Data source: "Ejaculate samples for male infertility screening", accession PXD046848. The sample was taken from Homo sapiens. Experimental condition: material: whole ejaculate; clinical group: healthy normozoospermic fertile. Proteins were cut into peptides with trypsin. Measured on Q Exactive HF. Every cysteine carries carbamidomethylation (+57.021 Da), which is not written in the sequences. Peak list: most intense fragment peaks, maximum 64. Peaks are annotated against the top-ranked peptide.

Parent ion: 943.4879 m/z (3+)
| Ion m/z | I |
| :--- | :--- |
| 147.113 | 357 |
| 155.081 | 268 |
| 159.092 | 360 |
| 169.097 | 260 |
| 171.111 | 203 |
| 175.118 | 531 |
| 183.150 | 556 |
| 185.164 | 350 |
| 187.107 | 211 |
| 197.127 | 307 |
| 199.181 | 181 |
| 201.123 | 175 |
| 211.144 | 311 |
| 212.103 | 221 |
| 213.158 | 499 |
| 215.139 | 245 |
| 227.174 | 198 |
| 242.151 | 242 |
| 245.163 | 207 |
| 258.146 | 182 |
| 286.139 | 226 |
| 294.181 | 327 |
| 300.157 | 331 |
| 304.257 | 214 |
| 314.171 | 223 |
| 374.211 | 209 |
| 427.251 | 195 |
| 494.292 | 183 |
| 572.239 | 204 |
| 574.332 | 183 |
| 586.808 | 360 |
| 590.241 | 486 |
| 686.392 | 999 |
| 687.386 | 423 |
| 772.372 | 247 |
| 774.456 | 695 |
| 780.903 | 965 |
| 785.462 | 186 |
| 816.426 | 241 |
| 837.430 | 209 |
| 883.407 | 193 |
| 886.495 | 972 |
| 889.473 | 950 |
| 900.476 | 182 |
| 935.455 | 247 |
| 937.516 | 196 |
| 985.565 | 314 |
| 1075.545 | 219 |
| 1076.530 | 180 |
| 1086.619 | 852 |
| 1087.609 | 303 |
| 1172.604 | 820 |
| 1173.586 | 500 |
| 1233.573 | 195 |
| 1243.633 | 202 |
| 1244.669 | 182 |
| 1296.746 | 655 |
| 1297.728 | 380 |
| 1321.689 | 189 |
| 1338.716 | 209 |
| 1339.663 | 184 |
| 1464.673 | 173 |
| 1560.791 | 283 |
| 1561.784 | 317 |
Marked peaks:
- 889.47: y8+
- 1172.60: y10+
- 774.46: y7+
- 175.12: y1+
- 159.09: immonium W
- 586.81: y10++
- 242.15: b2+
- 286.14: internal-DGL
- 1075.55: y9+
- 374.21: y3+
- 1243.63: y11+
- 1339.66: b12+
- 574.33: y5+
Call: LQDGLLHITTCSFVAPWN(deam)SLSLAQR
Probability: 90%
Modifications: deamidation on N18 | Calculated mass: 2827.4327 Da | Precursor mass error: +3.2 ppm | Bond coverage: 10 of 24 | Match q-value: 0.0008 | Source protein: Metalloproteinase inhibitor 1 (TIMP1, P01033) | Location: 112-136 | Taxon: Homo sapiens | Observed mass: 2827.442 Da